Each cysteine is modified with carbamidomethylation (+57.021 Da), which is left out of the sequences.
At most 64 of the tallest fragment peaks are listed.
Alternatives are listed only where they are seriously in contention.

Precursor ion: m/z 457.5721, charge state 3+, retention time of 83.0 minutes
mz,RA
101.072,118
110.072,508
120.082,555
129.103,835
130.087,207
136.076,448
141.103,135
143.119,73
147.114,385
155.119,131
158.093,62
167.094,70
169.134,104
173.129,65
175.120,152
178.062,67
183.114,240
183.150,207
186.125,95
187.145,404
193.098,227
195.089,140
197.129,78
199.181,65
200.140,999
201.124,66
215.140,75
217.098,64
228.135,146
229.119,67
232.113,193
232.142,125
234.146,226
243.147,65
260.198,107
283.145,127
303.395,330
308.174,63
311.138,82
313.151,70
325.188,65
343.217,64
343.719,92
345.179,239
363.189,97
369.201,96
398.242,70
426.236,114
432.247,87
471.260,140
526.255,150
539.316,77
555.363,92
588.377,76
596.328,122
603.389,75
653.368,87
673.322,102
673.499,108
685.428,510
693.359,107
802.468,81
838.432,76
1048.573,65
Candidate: NKVELNFYESK (prob. 0.99)
Mods: none
Chemical formula: C62H95N15O20
Theoretical neutral mass: 1369.6878 Da
Mass error: +4.9 ppm
Observed mass: 1369.694 Da
Fragment assignments: y1 at 147.114, y2 at 234.146, y3 at 363.189, y4 at 526.255, y5 at 673.322, b2 at 243.147, b4 at 471.260, y1-H2O at 129.103, y1-NH3 at 130.087, y3-H2O at 345.179, b3-NH3 at 325.188, immonium F at 120.082, immonium Y at 136.076

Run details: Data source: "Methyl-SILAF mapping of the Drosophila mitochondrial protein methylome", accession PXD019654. Sample origin: Drosophila melanogaster. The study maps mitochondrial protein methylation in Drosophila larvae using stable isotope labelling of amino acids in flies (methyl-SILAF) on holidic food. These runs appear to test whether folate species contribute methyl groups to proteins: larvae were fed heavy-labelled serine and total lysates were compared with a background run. Protein digestion was performed with trypsin. Method used for fragmentation: HCD.